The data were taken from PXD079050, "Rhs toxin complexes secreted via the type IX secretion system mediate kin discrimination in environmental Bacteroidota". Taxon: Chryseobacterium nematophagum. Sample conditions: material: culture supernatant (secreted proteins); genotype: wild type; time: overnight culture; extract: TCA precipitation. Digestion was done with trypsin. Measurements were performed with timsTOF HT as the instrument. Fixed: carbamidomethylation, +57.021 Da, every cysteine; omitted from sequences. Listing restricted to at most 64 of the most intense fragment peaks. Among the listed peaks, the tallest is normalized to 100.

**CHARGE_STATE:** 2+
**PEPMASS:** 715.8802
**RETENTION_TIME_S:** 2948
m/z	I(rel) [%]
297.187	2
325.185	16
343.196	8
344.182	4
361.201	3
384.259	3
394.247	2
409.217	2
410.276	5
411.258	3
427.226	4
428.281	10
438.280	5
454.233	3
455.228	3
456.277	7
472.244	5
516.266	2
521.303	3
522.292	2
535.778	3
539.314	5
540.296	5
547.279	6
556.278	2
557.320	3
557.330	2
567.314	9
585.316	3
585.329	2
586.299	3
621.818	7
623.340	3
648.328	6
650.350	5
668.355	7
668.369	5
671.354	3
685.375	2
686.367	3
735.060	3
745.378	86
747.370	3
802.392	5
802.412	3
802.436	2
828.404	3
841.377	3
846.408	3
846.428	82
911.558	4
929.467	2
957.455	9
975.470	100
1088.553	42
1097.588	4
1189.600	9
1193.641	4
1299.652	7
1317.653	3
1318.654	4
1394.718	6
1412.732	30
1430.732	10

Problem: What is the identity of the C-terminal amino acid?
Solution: R, that is, arginine.

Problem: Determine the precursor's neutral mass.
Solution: Result 1429.746 Da; calc: (m/z − 1.00728) × 2.

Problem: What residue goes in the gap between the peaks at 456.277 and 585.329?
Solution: The observed gap, 129.052, agrees with the residue mass of glutamate (E), 129.043.

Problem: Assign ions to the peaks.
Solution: 361.201 -> y2, 547.279 -> y3, 648.328 -> y4, 745.378 -> y5, 846.428 -> y6, 975.470 -> y7, 1088.553 -> y8, 1189.600 -> y9, 1317.653 -> y11, 343.196 -> b4, 456.277 -> b5, 585.329 -> b6, 686.367 -> b7, 828.404 -> y6-18, 957.455 -> y7-18, 535.778 -> y8-18^2+, 586.299 -> y9-18^2+, 621.818 -> y10-18^2+, 1299.652 -> y11-18, 325.185 -> b4-18, 438.280 -> b5-18, 567.314 -> b6-18, 668.355 -> b7-18, 557.330 -> a6, 344.182 -> int(TLE), 1318.654 -> y11 13C

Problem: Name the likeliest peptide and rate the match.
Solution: LGATLETPTWWR (0.99)

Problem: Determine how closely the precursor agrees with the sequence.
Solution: A theoretical m/z of 715.8750 puts the error at +7.3 ppm.

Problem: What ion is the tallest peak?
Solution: At m/z 975.470 the ion is y7, which denotes the last 7 residues (ETPTWWR), charge 1+.

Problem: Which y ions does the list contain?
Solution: y2, y3, y4, y5, y6, y7, y8, y9 and y11.